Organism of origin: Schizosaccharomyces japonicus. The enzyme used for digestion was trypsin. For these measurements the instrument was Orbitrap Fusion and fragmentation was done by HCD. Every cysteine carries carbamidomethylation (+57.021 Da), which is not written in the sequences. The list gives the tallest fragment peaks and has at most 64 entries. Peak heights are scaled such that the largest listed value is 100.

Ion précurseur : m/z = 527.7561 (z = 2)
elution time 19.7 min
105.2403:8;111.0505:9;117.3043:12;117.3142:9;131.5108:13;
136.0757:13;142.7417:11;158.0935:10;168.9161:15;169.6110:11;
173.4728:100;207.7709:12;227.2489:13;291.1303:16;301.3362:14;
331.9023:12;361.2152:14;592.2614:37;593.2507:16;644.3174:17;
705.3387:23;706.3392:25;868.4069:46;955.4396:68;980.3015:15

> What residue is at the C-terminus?
Lysine (K)

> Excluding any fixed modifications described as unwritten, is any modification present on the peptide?
No reportable modification.

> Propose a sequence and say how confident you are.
{"VSYLNDESK": "confident, 99%"}

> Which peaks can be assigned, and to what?
955.4396 [y8+] | 868.4069 [y7+] | 592.2614 [y5+] | 705.3387 [y6+] | 136.0757 [imm(Y)]

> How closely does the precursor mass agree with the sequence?
The theoretical value, m/z 527.7562, yields a relative error of -0.2 ppm.

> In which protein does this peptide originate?
Transaldolase (tal1, B6K6D4), residues 276 to 284.

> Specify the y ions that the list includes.
y5, y6, y7 and y8.

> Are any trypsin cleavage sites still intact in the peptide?
Count: 0.